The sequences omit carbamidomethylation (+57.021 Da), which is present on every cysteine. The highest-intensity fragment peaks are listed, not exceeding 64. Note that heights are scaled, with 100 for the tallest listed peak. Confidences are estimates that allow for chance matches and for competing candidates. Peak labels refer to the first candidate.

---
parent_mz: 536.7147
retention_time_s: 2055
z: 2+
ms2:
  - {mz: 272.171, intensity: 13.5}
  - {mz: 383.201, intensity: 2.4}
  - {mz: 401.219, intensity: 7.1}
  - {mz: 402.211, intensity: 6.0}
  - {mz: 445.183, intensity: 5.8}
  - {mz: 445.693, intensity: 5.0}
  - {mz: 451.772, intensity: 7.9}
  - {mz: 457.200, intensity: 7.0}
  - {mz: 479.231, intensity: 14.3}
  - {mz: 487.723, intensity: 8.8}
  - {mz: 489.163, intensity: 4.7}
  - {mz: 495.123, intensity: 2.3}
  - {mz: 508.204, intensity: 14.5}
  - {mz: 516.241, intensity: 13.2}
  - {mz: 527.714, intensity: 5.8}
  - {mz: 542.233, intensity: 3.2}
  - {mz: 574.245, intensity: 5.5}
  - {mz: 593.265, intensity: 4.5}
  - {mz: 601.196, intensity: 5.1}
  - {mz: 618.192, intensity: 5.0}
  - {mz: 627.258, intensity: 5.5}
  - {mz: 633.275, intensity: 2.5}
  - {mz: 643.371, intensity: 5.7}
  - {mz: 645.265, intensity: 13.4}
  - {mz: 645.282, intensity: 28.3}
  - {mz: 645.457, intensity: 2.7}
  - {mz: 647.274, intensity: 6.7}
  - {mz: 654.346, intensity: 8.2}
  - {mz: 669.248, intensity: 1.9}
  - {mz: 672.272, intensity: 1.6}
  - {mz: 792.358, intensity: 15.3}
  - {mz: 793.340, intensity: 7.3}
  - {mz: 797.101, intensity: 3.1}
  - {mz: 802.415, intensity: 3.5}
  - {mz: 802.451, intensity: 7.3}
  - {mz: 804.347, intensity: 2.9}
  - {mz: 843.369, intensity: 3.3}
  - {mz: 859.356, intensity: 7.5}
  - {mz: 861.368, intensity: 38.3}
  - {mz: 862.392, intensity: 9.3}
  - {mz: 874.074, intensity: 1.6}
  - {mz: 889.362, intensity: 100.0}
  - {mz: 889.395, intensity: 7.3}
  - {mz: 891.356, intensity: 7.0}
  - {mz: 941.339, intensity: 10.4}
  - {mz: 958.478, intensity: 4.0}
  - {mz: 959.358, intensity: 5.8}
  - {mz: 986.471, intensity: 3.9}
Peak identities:
ion	m/z
y2	272.17
y3-H2O	383.20
y3	401.22
prec-H3PO4²⁺	487.72
y4	516.24
prec-H2O²⁺	527.71
b5-H3PO4	574.25
y5	645.28
y6	792.36
y7-H3PO4	861.37
y7-H2O	941.34
y7	959.36
Proposed peptide: IS(+79.97)FEDEPR
Assignment confidence: 0.99
Close rivals: none found
Mods: phosphorylation on S2
Molecular formula: C43H66N11O19P
Monoisotopic mass: 1071.4274 Da
Intensity explained: 34%
Bonds covered: 6 of 7
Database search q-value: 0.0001
Protein: Sodium bicarbonate cotransporter 3 (SLC4A7, Q9Y6M7)
Protein's organism: Homo sapiens
Measured neutral mass: 1071.415 Da
Order taken from the database: P7-R8

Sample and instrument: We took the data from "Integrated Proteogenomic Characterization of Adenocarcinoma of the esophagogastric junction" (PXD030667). The sample was obtained from Homo sapiens. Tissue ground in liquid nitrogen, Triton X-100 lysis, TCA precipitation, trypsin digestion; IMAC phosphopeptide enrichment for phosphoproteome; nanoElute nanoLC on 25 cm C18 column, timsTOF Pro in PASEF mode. The peptides result from digestion with trypsin.